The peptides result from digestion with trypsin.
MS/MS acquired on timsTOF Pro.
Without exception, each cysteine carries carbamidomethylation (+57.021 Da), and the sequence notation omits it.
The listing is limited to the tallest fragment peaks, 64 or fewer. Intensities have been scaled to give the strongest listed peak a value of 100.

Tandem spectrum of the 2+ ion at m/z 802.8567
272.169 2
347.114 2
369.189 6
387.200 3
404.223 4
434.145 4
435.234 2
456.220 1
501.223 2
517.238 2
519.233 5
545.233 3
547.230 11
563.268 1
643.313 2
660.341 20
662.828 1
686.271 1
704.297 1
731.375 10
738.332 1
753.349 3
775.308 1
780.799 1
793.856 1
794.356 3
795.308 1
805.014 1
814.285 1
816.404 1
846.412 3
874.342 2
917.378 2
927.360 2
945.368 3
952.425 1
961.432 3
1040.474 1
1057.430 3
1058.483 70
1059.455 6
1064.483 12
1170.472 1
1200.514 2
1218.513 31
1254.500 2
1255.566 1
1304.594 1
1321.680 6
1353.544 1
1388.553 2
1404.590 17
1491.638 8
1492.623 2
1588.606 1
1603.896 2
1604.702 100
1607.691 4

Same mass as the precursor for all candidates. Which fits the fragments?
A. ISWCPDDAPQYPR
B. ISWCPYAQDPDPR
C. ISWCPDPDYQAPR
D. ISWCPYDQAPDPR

Pick A, ISWCPDDAPQYPR. Series b and y, matched ions: 15 for A, 8 for B, 9 for C and 8 for D.

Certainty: 99%
Labelled peaks:
m/z 1604.70: precursor
m/z 1058.48: y9
m/z 1218.51: y10
m/z 660.34: y5
m/z 1404.59: y11
m/z 547.23: b4
m/z 731.38: y6
m/z 1491.64: y12
m/z 369.19: b3-18
m/z 519.23: a4
m/z 434.15: internal-SWC
m/z 945.37: b8
m/z 846.41: y7
m/z 961.43: y8
m/z 387.20: b3
m/z 794.36: precursor-17^2+
m/z 272.17: y2
m/z 347.11: internal-WC
m/z 1200.51: y10-18
m/z 927.36: b8-18
m/z 874.34: b7
m/z 435.23: y3
m/z 643.31: y5-17
m/z 917.38: a8
m/z 1040.47: y9-18
m/z 1170.47: b10
m/z 793.86: precursor-18^2+